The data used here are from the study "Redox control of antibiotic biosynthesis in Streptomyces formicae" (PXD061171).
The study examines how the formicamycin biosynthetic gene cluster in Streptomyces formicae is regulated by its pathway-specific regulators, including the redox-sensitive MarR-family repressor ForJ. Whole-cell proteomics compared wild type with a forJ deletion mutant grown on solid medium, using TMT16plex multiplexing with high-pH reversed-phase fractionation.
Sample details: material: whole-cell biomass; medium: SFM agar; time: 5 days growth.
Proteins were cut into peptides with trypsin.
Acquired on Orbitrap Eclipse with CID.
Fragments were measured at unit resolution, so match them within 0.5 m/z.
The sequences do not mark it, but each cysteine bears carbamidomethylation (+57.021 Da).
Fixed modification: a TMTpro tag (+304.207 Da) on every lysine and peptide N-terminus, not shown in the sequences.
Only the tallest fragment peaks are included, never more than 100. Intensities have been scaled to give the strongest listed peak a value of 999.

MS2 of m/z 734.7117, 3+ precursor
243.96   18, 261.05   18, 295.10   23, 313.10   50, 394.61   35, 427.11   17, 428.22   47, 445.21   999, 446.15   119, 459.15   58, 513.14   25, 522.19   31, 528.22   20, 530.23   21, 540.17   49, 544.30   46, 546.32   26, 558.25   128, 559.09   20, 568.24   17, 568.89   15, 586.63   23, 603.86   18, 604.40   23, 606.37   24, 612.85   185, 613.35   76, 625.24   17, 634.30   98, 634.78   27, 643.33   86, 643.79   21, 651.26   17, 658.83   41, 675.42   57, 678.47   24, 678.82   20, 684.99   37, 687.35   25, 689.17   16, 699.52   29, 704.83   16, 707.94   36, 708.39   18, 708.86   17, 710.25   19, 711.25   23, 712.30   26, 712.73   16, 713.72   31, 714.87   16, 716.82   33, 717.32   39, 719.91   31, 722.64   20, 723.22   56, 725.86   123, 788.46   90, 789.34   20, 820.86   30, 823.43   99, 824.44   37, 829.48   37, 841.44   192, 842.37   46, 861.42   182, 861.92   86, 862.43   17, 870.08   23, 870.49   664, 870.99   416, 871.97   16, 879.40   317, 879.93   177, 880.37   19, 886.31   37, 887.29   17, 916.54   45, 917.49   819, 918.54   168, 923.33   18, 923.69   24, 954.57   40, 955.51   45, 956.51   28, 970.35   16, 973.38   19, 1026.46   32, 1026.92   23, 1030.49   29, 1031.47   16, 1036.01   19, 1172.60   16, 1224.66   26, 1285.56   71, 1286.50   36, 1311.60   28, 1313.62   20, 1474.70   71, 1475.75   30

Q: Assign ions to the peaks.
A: 445.21 [y4] | 544.30 [y5] | 829.48 [y8] | 886.31 [y9] | 1030.49 [y11] | 1285.56 [y14] | 604.40 [b3] | 675.42 [b4] | 788.46 [b5] | 917.49 [b6] | 658.83 [b11++] | 687.35 [b12++] | 1474.70 [b13] | 879.40 [b16++] | 428.22 [y4-NH3] | 613.35 [y6-H2O] | 634.30 [y14-H2O++] | 820.86 [b15-H2O++] | 870.49 [b16-H2O++] | 1026.46 [b19-H2O++] | 446.15 [y4 13C] | 789.34 [b5 13C] | 887.29 [y9 13C] | 918.54 [b6 13C] | 1031.47 [y11 13C] | 1286.50 [y14 13C] | 1475.75 [b13 13C]

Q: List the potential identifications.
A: ALDALEPGTGSGTPSVPSQN
Chance of being right: 99%